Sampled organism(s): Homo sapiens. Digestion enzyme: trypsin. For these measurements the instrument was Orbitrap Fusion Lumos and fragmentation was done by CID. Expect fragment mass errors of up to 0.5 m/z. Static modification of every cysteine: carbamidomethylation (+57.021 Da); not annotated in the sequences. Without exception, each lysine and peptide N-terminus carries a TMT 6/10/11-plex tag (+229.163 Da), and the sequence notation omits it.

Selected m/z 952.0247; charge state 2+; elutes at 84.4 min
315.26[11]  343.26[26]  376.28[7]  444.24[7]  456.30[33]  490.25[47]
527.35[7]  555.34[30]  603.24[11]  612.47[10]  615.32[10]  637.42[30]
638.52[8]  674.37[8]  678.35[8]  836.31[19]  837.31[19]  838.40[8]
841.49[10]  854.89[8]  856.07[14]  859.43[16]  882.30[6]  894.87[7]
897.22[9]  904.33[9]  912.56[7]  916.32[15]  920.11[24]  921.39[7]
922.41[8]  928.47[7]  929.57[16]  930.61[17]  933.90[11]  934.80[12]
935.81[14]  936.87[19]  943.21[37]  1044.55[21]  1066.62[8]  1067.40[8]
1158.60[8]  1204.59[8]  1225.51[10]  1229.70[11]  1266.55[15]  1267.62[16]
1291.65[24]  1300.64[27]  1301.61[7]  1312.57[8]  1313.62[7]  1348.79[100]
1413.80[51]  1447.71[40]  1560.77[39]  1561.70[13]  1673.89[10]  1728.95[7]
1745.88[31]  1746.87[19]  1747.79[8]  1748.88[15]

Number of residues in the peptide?
The peptide has 16 residues.

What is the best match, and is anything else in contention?
LLVGSCGQNAALPAFR
How sure: 0.99

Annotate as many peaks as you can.
* 315.26 = a1
* 343.26 = b1
* 376.28 = y3-NH3
* 456.30 = b2
* 490.25 = y4
* 527.35 = a3
* 555.34 = b3
* 603.24 = y5
* 612.47 = b4
* 637.42 = y12-H2O(2+)
* 674.37 = y6
* 841.49 = b6-H2O
* 859.43 = b6 or y8
* 943.21 = prec-H2O(2+)
* 1044.55 = y10 or b8
* 1158.60 = b9
* 1204.59 = y11
* 1229.70 = b10
* 1291.65 = y12
* 1300.64 = b11
* 1301.61 = b11 M+1
* 1348.79 = y13
* 1413.80 = b12
* 1447.71 = y14
* 1560.77 = y15
* 1561.70 = y15 M+1
* 1728.95 = b15

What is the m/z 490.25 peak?
What appears at m/z 490.25 is y4, namely the last 4 residues (PAFR), charge 1+.

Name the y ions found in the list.
y4, y5, y6, y11, y12, y13, y14 and y15.

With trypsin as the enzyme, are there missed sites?
No site was missed.